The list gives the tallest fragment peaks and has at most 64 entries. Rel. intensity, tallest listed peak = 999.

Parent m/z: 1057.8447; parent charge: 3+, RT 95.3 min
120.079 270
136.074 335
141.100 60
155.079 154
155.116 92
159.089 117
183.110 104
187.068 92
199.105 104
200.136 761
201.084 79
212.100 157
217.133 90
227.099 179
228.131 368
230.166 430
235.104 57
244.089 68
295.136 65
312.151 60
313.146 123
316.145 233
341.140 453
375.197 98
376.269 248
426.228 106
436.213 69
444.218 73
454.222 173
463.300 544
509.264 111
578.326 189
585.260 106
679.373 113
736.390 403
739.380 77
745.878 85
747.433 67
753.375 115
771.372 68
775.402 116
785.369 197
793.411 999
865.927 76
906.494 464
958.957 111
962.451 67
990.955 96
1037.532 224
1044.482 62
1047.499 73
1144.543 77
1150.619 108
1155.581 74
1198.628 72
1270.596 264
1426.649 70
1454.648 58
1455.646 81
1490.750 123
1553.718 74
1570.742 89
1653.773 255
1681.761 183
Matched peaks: y1 +K[TMT6plex] at 376.269 | y2 +S at 463.300 | y3 +D at 578.326 | y4 +T at 679.373 | y5 +G at 736.390 | y6 +G at 793.411 | y7 +L at 906.494 | y8 +M at 1037.532 | y9 +L at 1150.619 | y13 at 1490.750 | y13++ at 745.878 | b2 +NI at 228.131 | b3 +F at 375.197 | b9 at 1155.581 | b10 +D at 1270.596 | b13 +PEG at 1553.718 | b14 +Q at 1681.761 | y6-H2O at 775.402 | b4-H2O at 444.218 | a2 at 200.136 | a14 at 1653.773 | int(PG) at 155.079 | int(EG) at 187.068 | int(PE-CO) at 199.105 | int(PGG) at 212.100 | int(PE) at 227.099 | int(FS) at 235.104 | int(GGE) at 244.089 | int(PGGE) at 341.140 | int(PGGEL) at 454.222 | int(PGGELM) at 585.260 | immonium F at 120.079 | immonium Y at 136.074 | intact tag at 230.166
Suggested sequence: NIFSFYLNRDPEGQPGGELMLGGTDSK[TMT6plex] - 99%
Modifications: a TMT 6/10/11-plex tag on K27 | Molecular formula: C137[13C]4H216N35[15N]O45S | Monoisotopic mass: 3170.5546 Da | Intensity explained: 75% | Backbone bonds with an ion: 15 of 26 | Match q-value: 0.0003 | Measured neutral mass: 3170.512 Da

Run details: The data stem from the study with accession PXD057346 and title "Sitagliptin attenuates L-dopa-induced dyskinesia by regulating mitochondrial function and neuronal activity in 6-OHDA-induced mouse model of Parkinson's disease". Derived from Mus musculus. Experimental condition: run type: fraction series; material: striatum; mixed conditions: vehicle + L-dopa and sitagliptin + L-dopa; fraction: fraction 01. Proteins were digested with trypsin. Instrument: Orbitrap Exploris 240; fragmentation: HCD.